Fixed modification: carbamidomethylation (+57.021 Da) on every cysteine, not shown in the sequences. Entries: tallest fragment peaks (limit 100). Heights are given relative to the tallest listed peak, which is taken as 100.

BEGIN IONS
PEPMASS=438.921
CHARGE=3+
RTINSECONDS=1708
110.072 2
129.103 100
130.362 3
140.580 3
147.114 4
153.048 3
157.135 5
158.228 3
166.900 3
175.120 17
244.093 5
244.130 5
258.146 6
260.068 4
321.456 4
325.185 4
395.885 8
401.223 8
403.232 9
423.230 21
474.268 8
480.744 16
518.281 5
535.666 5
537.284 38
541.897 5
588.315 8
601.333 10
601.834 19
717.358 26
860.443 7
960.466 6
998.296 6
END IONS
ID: LKLDKENAIDR
Confidence: 0.50
Runners-up: LKLDKENALDR [0.50]
I/L variants: identical fragment masses.
Precursor neutral mass: 1313.741 Da
Peak assignments for the leading candidate: y1 (175.120); internal EN (244.093); internal DK (244.130); internal KE (258.146); y10(3+) (401.223); y3 (403.232); y7(2+) (423.230); y4 (474.268); y8(2+) (480.744); y9(2+) (537.284); y5 (588.315); y10(2+) (601.333); y6 (717.358)

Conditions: Organism: Homo sapiens. Precursors were fragmented using HCD.